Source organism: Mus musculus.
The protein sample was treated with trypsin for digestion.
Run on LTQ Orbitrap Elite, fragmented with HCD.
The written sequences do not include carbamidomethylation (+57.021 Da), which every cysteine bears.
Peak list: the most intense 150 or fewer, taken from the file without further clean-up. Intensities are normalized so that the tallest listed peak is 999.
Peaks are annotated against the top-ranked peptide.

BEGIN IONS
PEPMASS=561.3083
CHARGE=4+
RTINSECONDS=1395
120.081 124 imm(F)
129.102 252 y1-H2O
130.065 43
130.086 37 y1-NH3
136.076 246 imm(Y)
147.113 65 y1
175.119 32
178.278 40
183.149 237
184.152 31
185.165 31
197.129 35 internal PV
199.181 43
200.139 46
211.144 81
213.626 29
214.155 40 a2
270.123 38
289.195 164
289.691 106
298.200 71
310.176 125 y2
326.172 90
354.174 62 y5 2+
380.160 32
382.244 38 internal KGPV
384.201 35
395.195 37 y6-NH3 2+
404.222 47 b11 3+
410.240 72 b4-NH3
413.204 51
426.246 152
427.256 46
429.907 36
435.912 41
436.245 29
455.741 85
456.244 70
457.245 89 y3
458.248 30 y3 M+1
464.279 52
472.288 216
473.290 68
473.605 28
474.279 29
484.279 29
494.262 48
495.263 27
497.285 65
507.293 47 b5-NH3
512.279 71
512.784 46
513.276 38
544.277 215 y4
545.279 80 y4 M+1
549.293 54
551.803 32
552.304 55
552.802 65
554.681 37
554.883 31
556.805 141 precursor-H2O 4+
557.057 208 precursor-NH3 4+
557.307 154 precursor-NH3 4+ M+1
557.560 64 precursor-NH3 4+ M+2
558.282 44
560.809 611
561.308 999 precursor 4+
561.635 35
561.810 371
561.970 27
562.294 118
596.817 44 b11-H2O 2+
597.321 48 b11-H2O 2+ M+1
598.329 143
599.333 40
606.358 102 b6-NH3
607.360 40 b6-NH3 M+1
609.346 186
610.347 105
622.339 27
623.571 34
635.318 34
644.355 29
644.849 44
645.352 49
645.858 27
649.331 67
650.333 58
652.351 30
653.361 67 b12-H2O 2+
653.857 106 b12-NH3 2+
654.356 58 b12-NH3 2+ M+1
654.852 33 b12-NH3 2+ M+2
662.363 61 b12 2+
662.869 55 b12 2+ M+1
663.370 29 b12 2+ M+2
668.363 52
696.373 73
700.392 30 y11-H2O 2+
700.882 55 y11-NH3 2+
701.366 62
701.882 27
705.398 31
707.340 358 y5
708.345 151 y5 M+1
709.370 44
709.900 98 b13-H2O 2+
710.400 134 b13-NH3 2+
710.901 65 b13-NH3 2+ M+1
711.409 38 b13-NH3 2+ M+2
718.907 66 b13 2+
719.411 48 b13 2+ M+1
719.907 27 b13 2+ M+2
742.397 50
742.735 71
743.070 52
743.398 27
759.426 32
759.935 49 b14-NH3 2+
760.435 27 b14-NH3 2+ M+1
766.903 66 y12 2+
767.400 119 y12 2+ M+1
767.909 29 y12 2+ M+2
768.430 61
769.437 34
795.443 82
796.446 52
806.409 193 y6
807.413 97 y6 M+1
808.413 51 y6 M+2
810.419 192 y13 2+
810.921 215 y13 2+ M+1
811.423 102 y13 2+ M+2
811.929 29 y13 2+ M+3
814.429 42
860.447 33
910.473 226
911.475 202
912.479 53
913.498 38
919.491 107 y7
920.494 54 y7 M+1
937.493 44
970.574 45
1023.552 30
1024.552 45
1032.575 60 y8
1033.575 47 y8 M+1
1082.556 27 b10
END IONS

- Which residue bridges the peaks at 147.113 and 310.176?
  A difference of 163.063 is observed; it matches tyrosine (Y), residue mass 163.063.

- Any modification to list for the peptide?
  Modifications to report: none.

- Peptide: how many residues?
  It contains 19 residues.

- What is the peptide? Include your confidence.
  QLKGPVSDQEKLLVYSFYK
Confidence: 99%
Other candidates: -